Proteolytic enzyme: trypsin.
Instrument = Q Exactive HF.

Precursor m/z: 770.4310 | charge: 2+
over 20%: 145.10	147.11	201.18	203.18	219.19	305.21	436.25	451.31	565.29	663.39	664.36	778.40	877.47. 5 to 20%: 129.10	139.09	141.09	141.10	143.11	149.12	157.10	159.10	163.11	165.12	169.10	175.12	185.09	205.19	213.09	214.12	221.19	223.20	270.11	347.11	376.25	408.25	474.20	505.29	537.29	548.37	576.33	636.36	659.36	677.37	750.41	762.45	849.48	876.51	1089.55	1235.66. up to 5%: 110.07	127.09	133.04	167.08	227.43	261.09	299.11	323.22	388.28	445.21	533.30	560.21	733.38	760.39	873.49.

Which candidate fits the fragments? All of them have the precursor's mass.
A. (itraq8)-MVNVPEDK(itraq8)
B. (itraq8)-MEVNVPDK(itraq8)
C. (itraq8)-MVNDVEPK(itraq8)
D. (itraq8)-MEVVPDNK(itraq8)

Answer: B
Number of matched b and y ions: 3 for A, 10 for B, 4 for C and 6 for D.

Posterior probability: 99%
Identified fragments: b4 at 778.40, y3 at 663.39, b2 at 565.29, y1 at 451.31, b1 at 436.25, b5 at 877.47, cleaved tag at 305.21, b3 at 664.36, a5 at 849.48, a2 at 537.29, internal PD at 213.09, a1 at 408.25, a4 at 750.41, a3 at 636.36, internal PD-28 at 185.09, b7 at 1089.55, internal VN at 214.12, y5 at 876.51, y4 at 762.45, b4-18 at 760.39